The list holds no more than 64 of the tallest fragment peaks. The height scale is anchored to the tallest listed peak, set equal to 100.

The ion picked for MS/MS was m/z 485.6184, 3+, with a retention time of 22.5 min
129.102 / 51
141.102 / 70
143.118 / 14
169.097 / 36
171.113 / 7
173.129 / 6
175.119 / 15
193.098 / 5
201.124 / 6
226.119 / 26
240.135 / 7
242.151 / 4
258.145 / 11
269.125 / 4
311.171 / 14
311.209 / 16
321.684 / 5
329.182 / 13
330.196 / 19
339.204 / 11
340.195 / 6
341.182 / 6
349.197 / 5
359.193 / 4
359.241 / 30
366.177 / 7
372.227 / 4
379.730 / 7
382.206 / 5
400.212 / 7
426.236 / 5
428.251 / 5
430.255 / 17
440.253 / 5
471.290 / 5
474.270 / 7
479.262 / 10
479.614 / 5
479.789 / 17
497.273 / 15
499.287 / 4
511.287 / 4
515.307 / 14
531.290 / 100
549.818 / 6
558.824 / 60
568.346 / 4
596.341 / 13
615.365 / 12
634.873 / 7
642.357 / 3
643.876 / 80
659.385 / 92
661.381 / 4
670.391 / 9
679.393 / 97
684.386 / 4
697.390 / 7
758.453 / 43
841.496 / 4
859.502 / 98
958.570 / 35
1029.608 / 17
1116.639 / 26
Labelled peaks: 175.119 y1 +R, 359.241 y3 +IA, 474.270 y4 +D, 531.290 y5 +G, 659.385 y6 +K, 330.196 y6²⁺, 758.453 y7 +V, 379.730 y7²⁺, 859.502 y8 +T, 430.255 y8²⁺, 958.570 y9 +V, 479.789 y9²⁺, 1029.608 y10 +A, 515.307 y10²⁺, 1116.639 y11 +S, 558.824 y11²⁺, 615.365 y12²⁺ +I, 643.876 y13²⁺ +G, 679.393 y14²⁺ +A, 169.097 b2 +PA, 226.119 b3 +G, 339.204 b4 +I, 426.236 b5 +S, 497.273 b6 +A, 596.341 b7 +V, 697.390 b8 +T, 642.357 y6-NH3, 321.684 y6-NH3²⁺, 841.496 y8-H2O, 549.818 y11-H2O²⁺, 634.873 y13-H2O²⁺, 670.391 y14-H2O²⁺, 479.262 b6-H2O, 141.102 a2, 311.209 a4, 568.346 a7, 479.614 precursor-H2O³⁺, 143.118 GI-CO internal, 171.113 GI internal, 173.129 IS-CO internal, 201.124 IS internal, 240.135 GIS-H2O internal, 242.151 AGI internal, 258.145 GIS internal, 329.182 AGIS internal, 359.193 SAVT internal
Best hit: PAGISAVTVKGDIAR, probability 0.99
PTMs: none; Calculated monoisotopic mass: 1453.8253 Da; From protein: A-type ATP synthase subunit A (atpA, Q6LYE7); Residues: 542-556; Observed mass: 1453.833 Da; Specificity: one end was not made by the enzyme; Residues whose order the peaks leave open: I13-A14

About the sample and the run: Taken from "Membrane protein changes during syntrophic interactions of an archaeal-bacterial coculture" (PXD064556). Organisms in this study: Nitratidesulfovibrio vulgaris str. Hildenborough and Methanococcus maripaludis S2. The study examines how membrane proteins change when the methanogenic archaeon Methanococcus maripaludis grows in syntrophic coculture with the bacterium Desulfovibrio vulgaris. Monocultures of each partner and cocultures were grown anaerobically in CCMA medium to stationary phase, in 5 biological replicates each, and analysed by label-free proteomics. Sample conditions: treatment: monoculture; material: whole cells; medium: CCMA medium, anaerobic, 37 °C; time: stationary phase. Proteins were cut into peptides with trypsin. Acquired on Orbitrap Exploris 480 with HCD.